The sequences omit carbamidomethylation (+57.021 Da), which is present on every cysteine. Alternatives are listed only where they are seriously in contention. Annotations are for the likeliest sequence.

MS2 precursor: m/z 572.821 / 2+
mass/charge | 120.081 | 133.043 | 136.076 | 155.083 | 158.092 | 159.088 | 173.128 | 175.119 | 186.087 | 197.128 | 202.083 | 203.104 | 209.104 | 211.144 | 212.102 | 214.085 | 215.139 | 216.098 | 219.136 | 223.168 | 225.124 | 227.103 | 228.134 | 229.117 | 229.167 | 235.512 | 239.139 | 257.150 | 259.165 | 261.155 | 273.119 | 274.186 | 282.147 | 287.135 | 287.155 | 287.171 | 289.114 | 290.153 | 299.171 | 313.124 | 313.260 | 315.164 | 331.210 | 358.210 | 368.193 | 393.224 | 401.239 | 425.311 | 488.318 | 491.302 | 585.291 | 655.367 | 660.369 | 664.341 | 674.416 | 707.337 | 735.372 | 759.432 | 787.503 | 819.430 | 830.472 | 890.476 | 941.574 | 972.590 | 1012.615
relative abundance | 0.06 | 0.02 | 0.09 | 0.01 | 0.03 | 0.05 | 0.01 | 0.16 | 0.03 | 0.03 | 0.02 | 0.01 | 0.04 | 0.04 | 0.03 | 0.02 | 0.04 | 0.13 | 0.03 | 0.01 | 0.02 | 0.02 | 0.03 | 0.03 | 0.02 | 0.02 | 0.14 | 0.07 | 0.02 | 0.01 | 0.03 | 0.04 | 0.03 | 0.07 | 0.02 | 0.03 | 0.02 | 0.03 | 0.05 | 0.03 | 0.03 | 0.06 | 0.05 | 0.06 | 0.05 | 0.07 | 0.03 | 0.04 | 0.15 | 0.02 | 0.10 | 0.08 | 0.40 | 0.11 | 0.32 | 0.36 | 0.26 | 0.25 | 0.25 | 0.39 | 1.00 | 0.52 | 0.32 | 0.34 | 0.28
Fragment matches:
175.119 y1
488.318 y4
660.369 y6
759.432 y7
830.472 y8
216.098 b3
315.164 b4
158.092 y1-NH3
358.210 y3-NH3
368.193 b5-H2O
287.171 a4
228.134 int GAV
299.171 int GAVA
Rank 1: SGAVAVGDILSR (99%)
Mods: none | Formula: C48H85N15O17 | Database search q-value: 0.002 | Observed mass: 1143.627 Da | Order not fixed by the main ion series: S1-A3, G7-D8, I9-S11

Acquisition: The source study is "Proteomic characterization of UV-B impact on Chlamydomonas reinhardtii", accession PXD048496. Taxonomy: Chlamydomonas reinhardtii. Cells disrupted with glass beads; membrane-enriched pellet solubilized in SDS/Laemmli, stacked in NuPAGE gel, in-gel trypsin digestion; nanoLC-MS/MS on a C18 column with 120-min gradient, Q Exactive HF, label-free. Recorded for this sample: material: cells, membrane-enriched pellet; treatment: UV-B; time: 16 h; medium: High Salt Medium. Digested with trypsin. Run on Q Exactive HF.